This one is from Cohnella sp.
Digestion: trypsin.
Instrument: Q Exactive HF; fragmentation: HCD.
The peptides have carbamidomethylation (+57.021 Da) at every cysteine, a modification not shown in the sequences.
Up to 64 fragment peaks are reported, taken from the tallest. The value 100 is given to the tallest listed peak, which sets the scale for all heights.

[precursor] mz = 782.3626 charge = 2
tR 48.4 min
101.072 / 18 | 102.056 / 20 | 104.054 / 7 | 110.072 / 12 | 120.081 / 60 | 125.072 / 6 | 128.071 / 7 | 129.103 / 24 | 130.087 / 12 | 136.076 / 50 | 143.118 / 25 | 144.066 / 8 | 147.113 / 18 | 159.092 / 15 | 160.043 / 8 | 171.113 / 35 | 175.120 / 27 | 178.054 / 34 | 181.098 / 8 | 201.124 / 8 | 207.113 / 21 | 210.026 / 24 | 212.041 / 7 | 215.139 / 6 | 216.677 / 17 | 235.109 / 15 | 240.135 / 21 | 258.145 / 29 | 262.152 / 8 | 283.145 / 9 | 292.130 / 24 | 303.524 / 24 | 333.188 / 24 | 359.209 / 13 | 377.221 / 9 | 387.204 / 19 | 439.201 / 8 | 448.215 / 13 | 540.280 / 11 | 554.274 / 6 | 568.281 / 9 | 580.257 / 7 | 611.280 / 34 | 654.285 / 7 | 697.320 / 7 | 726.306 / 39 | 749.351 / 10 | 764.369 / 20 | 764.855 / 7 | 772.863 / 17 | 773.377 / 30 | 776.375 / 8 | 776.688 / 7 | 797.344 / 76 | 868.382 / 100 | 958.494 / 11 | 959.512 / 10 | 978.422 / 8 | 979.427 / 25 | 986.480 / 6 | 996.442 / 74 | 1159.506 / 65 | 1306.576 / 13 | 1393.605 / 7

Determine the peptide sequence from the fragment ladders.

A precursor at m/z 782.3626 with charge 2+ means a neutral mass of 1562.711 Da.

y ions in order from the C-terminus, measured from water plus a proton (19.018):
y1 175.120: +156.102 = R
y2 262.152: +87.032 = S
y3 333.188: +71.036 = A
y4 448.215: +115.027 = D
y5 611.280: +163.065 = Y
y6 726.306: +115.026 = D
y7 797.344: +71.038 = A
y8 868.382: +71.038 = A
y9 996.442: +128.060 = Q
y10 1159.506: +163.064 = Y
y11 1306.576: +147.070 = F
y12 1393.605: +87.029 = S
End of the y ladder to MH+: 170.11 = a gap that may be A + V, or G + L/I (this step gives no order)

b ladder, starting at 1.007 for a proton, read from the N-terminus:
b2 171.113: +170.106 = a gap that may be A + V, or G + L/I (this step gives no order)
b3 258.145: +87.032 = S
b5 568.281: +310.136 = a gap that may be F + Y (this step gives no order)

From these steps alone: {170.106}SFYQAADYDASR.

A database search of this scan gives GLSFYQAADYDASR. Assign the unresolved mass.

Gap 170.106 -> GL (170.106)
The peptide's calculated mass is 1562.700 Da.

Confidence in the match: high, 99%
Peak assignments: Q immonium 101.07, F immonium 120.08, Y immonium 136.08, a_2 143.12, b_2 171.11, y_1 175.12, internal LS 201.12, internal SF-CO 207.11, internal SF 235.11, b_3-H2O 240.14, b_3 258.15, y_2 262.15, internal YQ 292.13, y_3 333.19, b_4-H2O 387.20, internal FYQ 439.20, y_4 448.22, a_5 540.28, b_5 568.28, y_10^2 580.26, y_5 611.28, y_6 726.31, y_7 797.34, y_8 868.38, y_9-H2O 978.42, y_9 996.44, y_10 1159.51, y_11 1306.58, y_12 1393.61